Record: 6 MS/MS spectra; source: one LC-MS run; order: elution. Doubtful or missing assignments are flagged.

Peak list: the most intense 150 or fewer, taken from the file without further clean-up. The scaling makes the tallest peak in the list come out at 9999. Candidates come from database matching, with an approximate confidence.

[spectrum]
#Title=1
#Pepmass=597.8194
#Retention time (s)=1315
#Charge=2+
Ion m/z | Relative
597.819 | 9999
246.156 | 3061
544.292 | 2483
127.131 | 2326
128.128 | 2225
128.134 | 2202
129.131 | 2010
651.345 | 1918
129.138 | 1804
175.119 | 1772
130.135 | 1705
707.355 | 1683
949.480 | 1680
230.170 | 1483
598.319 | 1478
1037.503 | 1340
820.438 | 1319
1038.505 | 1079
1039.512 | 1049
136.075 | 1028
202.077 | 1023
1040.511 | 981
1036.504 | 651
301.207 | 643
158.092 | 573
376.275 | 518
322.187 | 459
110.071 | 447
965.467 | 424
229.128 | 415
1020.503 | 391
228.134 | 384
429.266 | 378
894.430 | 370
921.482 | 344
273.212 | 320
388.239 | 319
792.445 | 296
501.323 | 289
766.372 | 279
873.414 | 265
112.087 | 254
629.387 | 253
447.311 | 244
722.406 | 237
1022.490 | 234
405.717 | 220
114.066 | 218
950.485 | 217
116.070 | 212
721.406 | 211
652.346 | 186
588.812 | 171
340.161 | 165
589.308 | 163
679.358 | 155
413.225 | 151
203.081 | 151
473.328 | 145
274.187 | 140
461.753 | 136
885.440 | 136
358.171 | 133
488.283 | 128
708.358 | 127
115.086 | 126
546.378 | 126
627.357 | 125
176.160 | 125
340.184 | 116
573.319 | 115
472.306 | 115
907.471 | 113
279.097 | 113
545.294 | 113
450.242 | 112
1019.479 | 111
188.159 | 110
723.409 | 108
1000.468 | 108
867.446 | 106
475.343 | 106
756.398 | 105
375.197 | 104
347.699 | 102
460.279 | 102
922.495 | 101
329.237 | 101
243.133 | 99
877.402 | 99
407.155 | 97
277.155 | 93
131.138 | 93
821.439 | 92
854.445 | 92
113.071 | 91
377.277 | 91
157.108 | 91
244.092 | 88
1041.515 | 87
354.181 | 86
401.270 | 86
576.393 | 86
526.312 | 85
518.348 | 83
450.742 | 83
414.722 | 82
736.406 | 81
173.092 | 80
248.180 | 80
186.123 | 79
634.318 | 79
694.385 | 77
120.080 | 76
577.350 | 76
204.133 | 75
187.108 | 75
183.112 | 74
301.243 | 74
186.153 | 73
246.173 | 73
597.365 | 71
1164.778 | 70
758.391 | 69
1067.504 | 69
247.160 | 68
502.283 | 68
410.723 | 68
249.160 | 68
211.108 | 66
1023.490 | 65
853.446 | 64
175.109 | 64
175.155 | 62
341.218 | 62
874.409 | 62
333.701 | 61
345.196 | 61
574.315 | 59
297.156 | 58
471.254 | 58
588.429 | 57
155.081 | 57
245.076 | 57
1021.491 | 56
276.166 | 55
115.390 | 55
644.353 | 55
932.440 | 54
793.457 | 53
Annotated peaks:
175.12	y1 +R
246.16	y2 +A
375.20	y3 +E
488.28	y4 +L
651.35	y5 +Y
766.37	y6 +D
894.43	y7 +Q
301.21	b1 +[+229.1629]-A
429.27	b2 +Q
544.29	b3 +D
707.36	b4 +Y
820.44	b5 +L
949.48	b6 +E
157.11	y1-H2O
158.09	y1-NH3
229.13	y2-NH3
358.17	y3-NH3
471.25	y4-NH3
634.32	y5-NH3
877.40	y7-NH3
273.21	a1
401.27	a2
679.36	a4
792.45	a5
921.48	a6
588.81	precursor-H2O^2+
597.82	precursor^2+
243.13	int(LE)
244.09	int(QD)
249.16	int(YL-CO)
277.16	int(YL)
279.10	int(DY)
407.16	int(QDY)
112.09	imm R-NH3
136.08	imm Y
230.17	tag ion
127.13	tag reporter
128.13	tag reporter
128.13	tag reporter
129.13	tag reporter
129.14	tag reporter
130.14	tag reporter
131.14	tag reporter
247.16	y2 M+1
545.29	b3 M+1
589.31	precursor-H2O^2+ M+1
598.32	precursor^2+ M+1
652.35	y5 M+1
708.36	b4 M+1
821.44	b5 M+1
950.49	b6 M+1
First choice: [+229.1629]-AQDYLEAR
Match probability: 0.98
Mass error: -0.1 ppm
Matched intensity: 72%
Measured neutral mass: 1193.624 Da

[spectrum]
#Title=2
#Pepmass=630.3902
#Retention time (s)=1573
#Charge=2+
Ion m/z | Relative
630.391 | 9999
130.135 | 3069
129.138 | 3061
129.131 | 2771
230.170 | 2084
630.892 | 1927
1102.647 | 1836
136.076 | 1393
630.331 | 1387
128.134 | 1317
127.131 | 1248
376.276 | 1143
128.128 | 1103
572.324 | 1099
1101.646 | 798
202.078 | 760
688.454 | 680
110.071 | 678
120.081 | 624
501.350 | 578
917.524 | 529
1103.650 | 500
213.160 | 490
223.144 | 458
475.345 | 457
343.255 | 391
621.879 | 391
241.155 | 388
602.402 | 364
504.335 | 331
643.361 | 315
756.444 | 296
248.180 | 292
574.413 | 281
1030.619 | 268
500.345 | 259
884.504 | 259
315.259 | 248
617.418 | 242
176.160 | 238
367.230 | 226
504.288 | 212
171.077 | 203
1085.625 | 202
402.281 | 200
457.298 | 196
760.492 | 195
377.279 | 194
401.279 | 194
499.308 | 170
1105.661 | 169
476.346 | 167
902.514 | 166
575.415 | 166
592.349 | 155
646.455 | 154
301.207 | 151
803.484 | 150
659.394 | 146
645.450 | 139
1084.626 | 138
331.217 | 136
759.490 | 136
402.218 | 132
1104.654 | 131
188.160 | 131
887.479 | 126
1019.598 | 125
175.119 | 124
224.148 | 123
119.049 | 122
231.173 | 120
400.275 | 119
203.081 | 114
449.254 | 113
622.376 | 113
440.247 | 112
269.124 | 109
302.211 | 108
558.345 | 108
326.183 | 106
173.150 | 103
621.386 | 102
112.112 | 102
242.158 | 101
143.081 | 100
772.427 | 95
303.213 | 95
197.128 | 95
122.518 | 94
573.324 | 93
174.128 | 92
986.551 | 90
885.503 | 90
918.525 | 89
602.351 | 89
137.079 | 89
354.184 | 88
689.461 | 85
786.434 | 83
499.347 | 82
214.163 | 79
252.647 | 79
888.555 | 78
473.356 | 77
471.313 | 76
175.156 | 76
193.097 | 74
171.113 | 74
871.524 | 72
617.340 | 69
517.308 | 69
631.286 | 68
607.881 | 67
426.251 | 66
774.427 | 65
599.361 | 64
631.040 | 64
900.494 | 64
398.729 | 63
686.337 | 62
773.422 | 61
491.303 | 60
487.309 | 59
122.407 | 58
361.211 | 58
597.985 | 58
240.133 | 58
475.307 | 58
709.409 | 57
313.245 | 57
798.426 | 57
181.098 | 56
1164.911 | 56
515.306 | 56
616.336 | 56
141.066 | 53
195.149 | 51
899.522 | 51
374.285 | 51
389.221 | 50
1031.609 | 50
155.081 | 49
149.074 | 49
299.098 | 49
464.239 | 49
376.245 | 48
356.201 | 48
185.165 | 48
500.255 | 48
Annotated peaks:
376.28	y1 +K[+229.1629]
504.34	y2 +Q
617.42	y3 +L
688.45	y4 +A
803.48	y5 +D
917.52	y6 +N
343.26	b1 +[+229.1629]-L
457.30	b2 +N
572.32	b3 +D
643.36	b4 +A
756.44	b5 +L
884.50	b6 +Q
487.31	y2-NH3
899.52	y6-H2O
900.49	y6-NH3
315.26	a1
621.39	precursor-H2O^2+
621.88	precursor-NH3^2+
630.39	precursor^2+
230.17	tag ion
127.13	tag reporter
128.13	tag reporter
128.13	tag reporter
129.13	tag reporter
129.14	tag reporter
130.14	tag reporter
231.17	tag ion M+1
377.28	y1 M+1
573.32	b3 M+1
622.38	precursor-NH3^2+ M+1
630.89	precursor^2+ M+1
689.46	y4 M+1
885.50	b6 M+1
918.53	y6 M+1
First choice: [+229.1629]-LNDALQK[+229.1629]
Match probability: 0.90
Mass error: +0.6 ppm
Matched intensity: 61%
Measured neutral mass: 1258.766 Da

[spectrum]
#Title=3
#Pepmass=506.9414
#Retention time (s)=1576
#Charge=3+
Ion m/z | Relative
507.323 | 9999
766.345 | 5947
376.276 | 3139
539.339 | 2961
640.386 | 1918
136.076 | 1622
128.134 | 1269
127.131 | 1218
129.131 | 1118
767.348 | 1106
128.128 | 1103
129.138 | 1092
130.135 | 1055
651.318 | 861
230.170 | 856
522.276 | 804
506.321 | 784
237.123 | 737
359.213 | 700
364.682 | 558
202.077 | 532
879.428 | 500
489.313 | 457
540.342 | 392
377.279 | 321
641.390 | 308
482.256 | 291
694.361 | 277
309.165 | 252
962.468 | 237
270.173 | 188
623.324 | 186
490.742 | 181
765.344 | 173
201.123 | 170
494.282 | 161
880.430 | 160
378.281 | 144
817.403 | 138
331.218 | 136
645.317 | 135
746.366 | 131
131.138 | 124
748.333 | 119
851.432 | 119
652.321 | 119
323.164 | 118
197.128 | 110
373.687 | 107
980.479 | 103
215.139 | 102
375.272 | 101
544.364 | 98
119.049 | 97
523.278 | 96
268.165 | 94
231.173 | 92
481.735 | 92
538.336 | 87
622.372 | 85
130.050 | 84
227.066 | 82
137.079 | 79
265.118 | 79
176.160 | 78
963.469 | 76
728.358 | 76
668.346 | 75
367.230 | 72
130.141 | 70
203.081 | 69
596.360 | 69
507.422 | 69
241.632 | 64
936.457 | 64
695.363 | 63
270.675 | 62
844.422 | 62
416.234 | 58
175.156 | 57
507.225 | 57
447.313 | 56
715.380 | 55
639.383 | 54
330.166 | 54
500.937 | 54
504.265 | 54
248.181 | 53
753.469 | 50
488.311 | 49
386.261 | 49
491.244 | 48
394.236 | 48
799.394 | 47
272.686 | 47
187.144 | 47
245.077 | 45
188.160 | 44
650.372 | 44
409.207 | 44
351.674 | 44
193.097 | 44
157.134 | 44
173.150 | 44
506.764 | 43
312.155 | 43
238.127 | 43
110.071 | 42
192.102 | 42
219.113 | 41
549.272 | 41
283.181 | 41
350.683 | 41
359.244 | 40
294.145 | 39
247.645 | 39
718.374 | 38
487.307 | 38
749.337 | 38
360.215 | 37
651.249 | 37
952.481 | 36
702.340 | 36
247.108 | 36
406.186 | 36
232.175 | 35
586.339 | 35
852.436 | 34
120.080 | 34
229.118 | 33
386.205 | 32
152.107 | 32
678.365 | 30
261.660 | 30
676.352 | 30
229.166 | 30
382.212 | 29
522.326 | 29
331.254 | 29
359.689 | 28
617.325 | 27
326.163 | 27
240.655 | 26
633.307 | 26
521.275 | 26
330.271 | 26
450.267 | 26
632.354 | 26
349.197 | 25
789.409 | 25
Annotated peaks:
376.28	y1 +K[+229.1629]
539.34	y2 +Y
270.17	y2^2+
640.39	y3 +T
753.47	y4 +I
359.21	b1 +[+229.1629]-E
522.28	b2 +Y
651.32	b3 +E
766.35	b4 +D
879.43	b5 +I
980.48	b6 +T
261.66	y2-NH3^2+
622.37	y3-H2O
504.27	b2-H2O
633.31	b3-H2O
748.33	b4-H2O
962.47	b6-H2O
331.22	a1
494.28	a2
623.32	a3
851.43	a5
952.48	a6
500.94	precursor-H2O^3+
187.14	int(IT-CO)
197.13	int(IT-H2O)
201.12	int(DI-CO)
215.14	int(IT)
227.07	int(ED-H2O)
229.12	int(DI)
237.12	int(TY-CO)
245.08	int(ED)
247.11	int(TY-H2O)
265.12	int(TY)
312.16	int(DIT-H2O)
330.17	int(DIT)
136.08	imm Y
230.17	tag ion
127.13	tag reporter
128.13	tag reporter
128.13	tag reporter
129.13	tag reporter
129.14	tag reporter
130.14	tag reporter
130.14	tag reporter
131.14	tag reporter
137.08	imm Y M+1
231.17	tag ion M+1
232.18	tag ion M+2
238.13	int(TY-CO) M+1
270.68	y2^2+ M+1
360.22	b1 M+1
377.28	y1 M+1
378.28	y1 M+2
523.28	b2 M+1
540.34	y2 M+1
641.39	y3 M+1
652.32	b3 M+1
749.34	b4-H2O M+1
767.35	b4 M+1
852.44	a5 M+1
880.43	b5 M+1
963.47	b6-H2O M+1
First choice: [+229.1629]-EYEDITYK[+229.1629]
Match probability: 0.98
Mass error: +0.3 ppm
Matched intensity: 65%
Measured neutral mass: 1517.802 Da

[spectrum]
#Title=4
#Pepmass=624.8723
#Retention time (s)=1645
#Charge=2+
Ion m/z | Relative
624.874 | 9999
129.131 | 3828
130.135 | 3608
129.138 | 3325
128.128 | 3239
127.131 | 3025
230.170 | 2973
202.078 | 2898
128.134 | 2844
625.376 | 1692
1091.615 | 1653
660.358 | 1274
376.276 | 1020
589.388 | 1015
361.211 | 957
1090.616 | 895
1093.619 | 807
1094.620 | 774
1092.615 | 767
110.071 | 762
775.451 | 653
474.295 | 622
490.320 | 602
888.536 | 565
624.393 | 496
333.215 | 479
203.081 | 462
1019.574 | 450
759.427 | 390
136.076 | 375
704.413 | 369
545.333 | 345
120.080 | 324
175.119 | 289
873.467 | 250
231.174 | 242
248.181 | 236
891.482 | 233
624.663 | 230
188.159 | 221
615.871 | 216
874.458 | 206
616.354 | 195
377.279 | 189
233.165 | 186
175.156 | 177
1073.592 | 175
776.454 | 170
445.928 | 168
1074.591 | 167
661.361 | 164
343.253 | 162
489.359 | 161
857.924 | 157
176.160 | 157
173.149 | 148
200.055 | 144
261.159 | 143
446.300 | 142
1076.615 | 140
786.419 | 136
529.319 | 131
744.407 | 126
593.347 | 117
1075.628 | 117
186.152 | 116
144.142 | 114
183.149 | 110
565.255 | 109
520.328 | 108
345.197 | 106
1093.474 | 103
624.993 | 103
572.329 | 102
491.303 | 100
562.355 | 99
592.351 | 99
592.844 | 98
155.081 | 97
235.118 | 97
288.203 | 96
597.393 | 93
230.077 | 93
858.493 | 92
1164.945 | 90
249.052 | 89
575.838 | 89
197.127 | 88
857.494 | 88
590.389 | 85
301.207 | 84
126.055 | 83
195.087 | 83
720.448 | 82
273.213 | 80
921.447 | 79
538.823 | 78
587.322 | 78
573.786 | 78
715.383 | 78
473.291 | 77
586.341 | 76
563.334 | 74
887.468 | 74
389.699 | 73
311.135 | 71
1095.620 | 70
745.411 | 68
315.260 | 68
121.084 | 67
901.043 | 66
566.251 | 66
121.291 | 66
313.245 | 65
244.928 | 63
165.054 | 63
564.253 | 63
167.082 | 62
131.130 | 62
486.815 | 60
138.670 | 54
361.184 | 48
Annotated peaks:
376.28	y1 +K[+229.1629]
490.32	y2 +N
589.39	y3 +V
704.41	y4 +D
775.45	y5 +A
888.54	y6 +L
361.21	b1 +[+229.1629]-M
474.30	b2 +L
545.33	b3 +A
660.36	b4 +D
759.43	b5 +V
873.47	b6 +N
473.29	y2-NH3
333.22	a1
446.30	a2
615.87	precursor-H2O^2+
616.35	precursor-NH3^2+
624.87	precursor^2+
230.17	tag ion
127.13	tag reporter
128.13	tag reporter
128.13	tag reporter
129.13	tag reporter
129.14	tag reporter
130.14	tag reporter
131.13	tag reporter
231.17	tag ion M+1
377.28	y1 M+1
590.39	y3 M+1
625.38	precursor^2+ M+1
661.36	b4 M+1
776.45	y5 M+1
First choice: [+229.1629]-MLADVNK[+229.1629]
Match probability: 0.90
Mass error: -1.0 ppm
Matched intensity: 70%
Measured neutral mass: 1247.730 Da

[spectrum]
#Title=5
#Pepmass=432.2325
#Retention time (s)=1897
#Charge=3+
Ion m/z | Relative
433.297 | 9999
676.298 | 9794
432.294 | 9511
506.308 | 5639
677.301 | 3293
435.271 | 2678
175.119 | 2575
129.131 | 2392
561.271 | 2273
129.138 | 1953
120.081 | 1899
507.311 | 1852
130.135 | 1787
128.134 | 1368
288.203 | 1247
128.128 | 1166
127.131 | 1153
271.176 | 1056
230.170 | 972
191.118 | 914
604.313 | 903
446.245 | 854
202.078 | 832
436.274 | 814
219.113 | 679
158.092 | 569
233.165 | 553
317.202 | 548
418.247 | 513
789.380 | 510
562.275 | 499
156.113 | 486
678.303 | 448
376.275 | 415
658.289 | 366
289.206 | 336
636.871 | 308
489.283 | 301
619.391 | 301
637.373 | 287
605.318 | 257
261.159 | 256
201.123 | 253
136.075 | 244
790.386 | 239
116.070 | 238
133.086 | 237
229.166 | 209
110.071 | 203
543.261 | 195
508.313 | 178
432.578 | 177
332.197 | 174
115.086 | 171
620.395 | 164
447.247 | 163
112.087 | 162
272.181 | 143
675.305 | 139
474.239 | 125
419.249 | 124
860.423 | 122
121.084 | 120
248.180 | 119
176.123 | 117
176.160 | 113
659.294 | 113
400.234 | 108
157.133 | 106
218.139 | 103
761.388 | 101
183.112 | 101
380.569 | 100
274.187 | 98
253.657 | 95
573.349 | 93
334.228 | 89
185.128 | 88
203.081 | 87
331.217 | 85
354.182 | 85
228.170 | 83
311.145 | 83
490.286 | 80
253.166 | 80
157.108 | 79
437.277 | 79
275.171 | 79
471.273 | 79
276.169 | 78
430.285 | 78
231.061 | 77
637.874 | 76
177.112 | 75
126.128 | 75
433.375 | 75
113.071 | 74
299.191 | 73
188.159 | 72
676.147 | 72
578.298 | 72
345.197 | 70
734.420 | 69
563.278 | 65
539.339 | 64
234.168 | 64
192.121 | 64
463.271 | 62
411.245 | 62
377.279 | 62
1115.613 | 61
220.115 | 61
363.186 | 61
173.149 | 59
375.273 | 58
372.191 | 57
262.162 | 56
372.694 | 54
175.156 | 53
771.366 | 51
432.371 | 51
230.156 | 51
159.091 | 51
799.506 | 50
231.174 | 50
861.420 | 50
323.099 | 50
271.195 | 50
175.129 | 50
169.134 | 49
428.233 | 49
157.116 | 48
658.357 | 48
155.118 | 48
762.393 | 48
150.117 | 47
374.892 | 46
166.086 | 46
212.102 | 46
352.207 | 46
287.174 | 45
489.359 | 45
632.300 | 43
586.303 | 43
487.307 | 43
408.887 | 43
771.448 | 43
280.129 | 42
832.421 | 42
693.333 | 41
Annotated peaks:
175.12	y1 +R
288.20	y2 +L
435.27	y3 +F
218.14	y3^2+
506.31	y4 +A
253.66	y4^2+
619.39	y5 +I
734.42	y6 +D
317.20	b1 +[+229.1629]-S
446.25	b2 +E
561.27	b3 +D
676.30	b4 +D
789.38	b5 +I
860.42	b6 +A
157.11	y1-H2O
158.09	y1-NH3
271.18	y2-NH3
489.28	y4-NH3
832.42	y7-NH3
428.23	b2-H2O
543.26	b3-H2O
658.29	b4-H2O
771.37	b5-H2O
418.25	a2
761.39	a5
157.13	int(IA-CO)
185.13	int(IA)
191.12	int(AF-CO)
219.11	int(AF)
231.06	int(DD)
233.17	int(FL-CO)
261.16	int(FL)
332.20	int(IAF)
112.09	imm R-NH3
120.08	imm F
230.17	tag ion
126.13	tag reporter
127.13	tag reporter
128.13	tag reporter
128.13	tag reporter
129.13	tag reporter
129.14	tag reporter
130.14	tag reporter
121.08	imm F M+1
176.12	y1 M+1
192.12	int(AF-CO) M+1
220.12	int(AF) M+1
231.17	tag ion M+1
234.17	int(FL-CO) M+1
262.16	int(FL) M+1
272.18	y2-NH3 M+1
289.21	y2 M+1
419.25	a2 M+1
436.27	y3 M+1
437.28	y3 M+2
447.25	b2 M+1
490.29	y4-NH3 M+1
507.31	y4 M+1
508.31	y4 M+2
562.28	b3 M+1
563.28	b3 M+2
620.40	y5 M+1
659.29	b4-H2O M+1
677.30	b4 M+1
678.30	b4 M+2
762.39	a5 M+1
790.39	b5 M+1
861.42	b6 M+1
First choice: [+229.1629]-SEDDIAFLR
Match probability: 0.50
Could also be: [+229.1629]-SEDDLAFLR (0.50)
I/L variants: identical fragment masses.
Measured neutral mass: 1293.676 Da

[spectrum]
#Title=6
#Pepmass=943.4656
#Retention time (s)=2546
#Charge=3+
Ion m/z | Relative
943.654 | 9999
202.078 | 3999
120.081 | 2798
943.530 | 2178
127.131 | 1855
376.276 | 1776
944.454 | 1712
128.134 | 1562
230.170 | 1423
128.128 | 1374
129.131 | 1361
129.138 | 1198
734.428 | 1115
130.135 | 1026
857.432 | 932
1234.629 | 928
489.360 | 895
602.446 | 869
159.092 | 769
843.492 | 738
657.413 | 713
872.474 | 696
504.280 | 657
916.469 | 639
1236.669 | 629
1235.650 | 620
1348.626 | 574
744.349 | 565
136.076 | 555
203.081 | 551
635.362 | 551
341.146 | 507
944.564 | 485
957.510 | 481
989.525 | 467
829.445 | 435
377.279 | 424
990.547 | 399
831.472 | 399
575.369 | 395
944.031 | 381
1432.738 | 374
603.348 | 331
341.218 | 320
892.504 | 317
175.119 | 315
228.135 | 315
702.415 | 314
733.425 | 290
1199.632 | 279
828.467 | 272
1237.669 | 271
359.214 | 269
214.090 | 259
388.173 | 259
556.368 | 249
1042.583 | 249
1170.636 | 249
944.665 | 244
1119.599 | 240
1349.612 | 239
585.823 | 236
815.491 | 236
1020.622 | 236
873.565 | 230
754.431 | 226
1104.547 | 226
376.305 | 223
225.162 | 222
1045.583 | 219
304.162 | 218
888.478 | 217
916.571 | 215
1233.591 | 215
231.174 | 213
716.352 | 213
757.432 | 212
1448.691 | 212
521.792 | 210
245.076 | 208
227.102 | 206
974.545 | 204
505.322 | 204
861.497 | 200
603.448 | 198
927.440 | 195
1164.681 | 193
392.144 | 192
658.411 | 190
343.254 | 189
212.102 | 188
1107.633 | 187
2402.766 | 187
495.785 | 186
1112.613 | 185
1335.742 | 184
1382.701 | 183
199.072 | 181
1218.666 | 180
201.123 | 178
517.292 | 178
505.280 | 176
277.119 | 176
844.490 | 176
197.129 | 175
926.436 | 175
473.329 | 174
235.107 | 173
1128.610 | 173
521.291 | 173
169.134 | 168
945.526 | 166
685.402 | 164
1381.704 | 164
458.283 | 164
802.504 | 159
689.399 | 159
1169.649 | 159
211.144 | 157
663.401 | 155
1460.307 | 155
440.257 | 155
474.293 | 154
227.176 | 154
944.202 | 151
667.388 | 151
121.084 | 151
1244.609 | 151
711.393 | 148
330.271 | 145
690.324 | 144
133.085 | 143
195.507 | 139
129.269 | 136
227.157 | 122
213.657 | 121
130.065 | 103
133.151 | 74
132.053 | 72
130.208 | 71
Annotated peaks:
175.12	y1 +R
304.16	y2 +E
504.28	y4 +SI
603.35	y5 +V
702.42	y6 +V
888.48	y8 +GE
989.53	y9 +T
1104.55	y10 +D
1233.59	y11 +E
1348.63	y12 +D
556.37	b3 +[+229.1629]-VLN
657.41	b4 +T
843.49	b5 +W
990.55	b6 +F
1119.60	b7 +E
1234.63	b8 +D
1381.70	b9 +F
392.14	int(FED)
120.08	imm F
159.09	imm W
230.17	tag ion
127.13	tag reporter
128.13	tag reporter
128.13	tag reporter
129.13	tag reporter
129.14	tag reporter
130.14	tag reporter
121.08	imm F M+1
231.17	tag ion M+1
505.28	y4 M+1
658.41	b4 M+1
844.49	b5 M+1
1382.70	b9 M+1
First choice: [+229.1629]-VLNTWFEDFVDEDTGEVVSIER
Match probability: 0.99
Mass error: -0.2 ppm
Matched intensity: 31%
Measured neutral mass: 2827.375 Da

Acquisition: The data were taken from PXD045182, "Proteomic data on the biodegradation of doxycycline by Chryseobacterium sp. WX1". Source species: Chryseobacterium sp. P567. Cells lysed in 8 M urea/1% SDS with sonication, BCA quantified, reduced, alkylated, digested; peptides TMT-labelled, pooled, fractionated by high-pH C18 UPLC; fractions analysed on Orbitrap Exploris 480. Proteolytic enzyme: trypsin. Instrument: Orbitrap Exploris 480 (fragmentation by HCD).